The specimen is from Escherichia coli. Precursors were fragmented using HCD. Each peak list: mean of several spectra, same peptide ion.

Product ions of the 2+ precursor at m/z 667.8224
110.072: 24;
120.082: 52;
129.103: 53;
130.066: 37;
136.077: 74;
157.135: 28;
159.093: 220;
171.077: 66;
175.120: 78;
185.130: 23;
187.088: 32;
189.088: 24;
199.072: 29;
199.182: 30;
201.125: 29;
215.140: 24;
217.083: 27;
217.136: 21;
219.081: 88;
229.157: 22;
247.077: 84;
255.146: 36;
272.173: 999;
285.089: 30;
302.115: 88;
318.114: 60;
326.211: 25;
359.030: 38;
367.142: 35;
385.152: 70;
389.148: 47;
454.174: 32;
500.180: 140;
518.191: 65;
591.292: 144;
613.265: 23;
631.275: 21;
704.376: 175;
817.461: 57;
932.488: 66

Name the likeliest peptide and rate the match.
ESWDIIGFDPR
Certainty: 0.99
Competing matches: nothing close

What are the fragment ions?
175.12 -> y1, 272.17 -> y2, 591.29 -> y5, 704.38 -> y6, 817.46 -> y7, 932.49 -> y8, 217.08 -> b2, 518.19 -> b4, 631.28 -> b5, 255.15 -> y2-NH3, 199.07 -> b2-H2O, 385.15 -> b3-H2O, 500.18 -> b4-H2O, 613.27 -> b5-H2O, 189.09 -> a2, 302.12 -> WD internal, 389.15 -> SWD internal, 120.08 -> F immonium, 159.09 -> W immonium

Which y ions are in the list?
y1, y2, y5, y6, y7 and y8.